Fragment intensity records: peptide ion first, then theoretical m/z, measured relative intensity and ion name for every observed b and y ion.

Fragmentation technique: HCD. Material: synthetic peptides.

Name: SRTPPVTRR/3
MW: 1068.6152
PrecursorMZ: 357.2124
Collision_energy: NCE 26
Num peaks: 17
175.12 100 y1
216.64 10 y3^2
221.62 39 b4^2
244.14 15 b2
270.15 34 b5^2
314.70 10 y5^2
331.22 8 y2
345.19 63 b3
363.22 80 y6^2
370.21 7 b7^2
413.75 98 y7^2
432.27 50 y3
442.24 13 b4
448.26 56 b8^2
531.34 14 y4
628.39 13 y5
638.36 11 b6

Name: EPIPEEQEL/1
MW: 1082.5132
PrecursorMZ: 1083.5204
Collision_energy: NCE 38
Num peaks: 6
132.10 11 y1
227.10 100 b2
261.14 3 y2
340.19 4 b3
389.20 3 y3
744.34 8 y6

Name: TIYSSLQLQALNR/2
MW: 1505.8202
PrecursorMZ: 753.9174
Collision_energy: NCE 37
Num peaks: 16
175.12 36 y1
215.14 97 b2
289.16 28 y2
378.20 14 b3
402.25 25 y3
465.23 4 b4
473.28 57 y4
552.27 2 b5
601.34 72 y5
665.35 1 b6
714.43 94 y6
842.48 99 y7
955.57 51 y8
1042.60 68 y9
1129.63 99 y10
1292.70 100 y11

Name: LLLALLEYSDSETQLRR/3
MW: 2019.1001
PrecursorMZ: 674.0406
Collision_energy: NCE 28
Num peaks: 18
175.12 2 y1
227.18 33 b2
340.26 10 b3
411.30 12 b4
445.25 6 y7^2
502.76 1 y8^2
524.38 5 b5
546.28 3 y9^2
627.81 13 y10^2
637.46 1 b6
673.41 2 y5
692.33 28 y11^2
748.87 49 y12^2
805.41 44 y13^2
840.93 64 y14^2
889.48 4 y7
897.47 100 y15^2
954.02 8 y16^2

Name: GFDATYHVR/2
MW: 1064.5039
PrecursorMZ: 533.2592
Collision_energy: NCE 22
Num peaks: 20
175.12 28 y1
205.10 56 b2
274.19 26 y2
287.66 1 y4^2
320.12 75 b3
338.18 5 y5^2
373.70 56 y6^2
391.16 27 b4
411.25 43 y3
431.21 100 y7^2
446.20 2 b8^2
492.21 22 b5
504.75 20 y8^2
574.31 75 y4
655.27 4 b6
675.36 84 y5
746.39 46 y6
792.33 13 b7
861.42 91 y7
891.40 14 b8